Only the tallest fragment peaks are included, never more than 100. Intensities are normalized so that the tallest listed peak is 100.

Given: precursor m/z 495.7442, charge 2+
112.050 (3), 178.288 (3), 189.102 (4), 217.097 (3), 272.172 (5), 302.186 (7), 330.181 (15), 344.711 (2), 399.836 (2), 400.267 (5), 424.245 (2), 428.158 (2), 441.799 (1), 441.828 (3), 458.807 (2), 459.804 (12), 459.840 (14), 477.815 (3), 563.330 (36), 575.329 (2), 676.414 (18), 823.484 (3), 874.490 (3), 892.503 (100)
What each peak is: 272.172 -> y(2) +PR, 400.267 -> y(3) +K, 563.330 -> y(4) +Y, 676.414 -> y(5) +I, 823.484 -> y(6) +F, 428.158 -> b(3) +S[Phospho]FI, 217.097 -> b(2)-H3PO4, 330.181 -> b(3)-H3PO4
Candidate sequences: {"S[Phospho]FIYKPR": "confident"}
Mods: phosphorylation on S1 | Chemical formula: C44H68N11O13P | Error: +0.3 ppm | Share of listed intensity explained: 35% | Cleavages seen: 5 of 6 | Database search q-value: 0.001 | Protein match: Arf-GAP with dual PH domain-containing protein 1-like (A0A913Y9P8) | Location: 381-387 | Taxon: Exaiptasia diaphana | Order not fixed by the main ion series: P6-R7

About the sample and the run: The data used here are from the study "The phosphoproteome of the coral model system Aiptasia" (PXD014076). Origin (species): Exaiptasia diaphana. Phosphoproteomics of the sea anemone Aiptasia comparing aposymbiotic (symbiont-free) and symbiotic anemones. The sample: material: whole anemones; extract: TiO2 phosphopeptide enrichment after high pH fractionation. Peptides were produced with trypsin as the protease. Note that fragments of known charge are reported as if singly charged.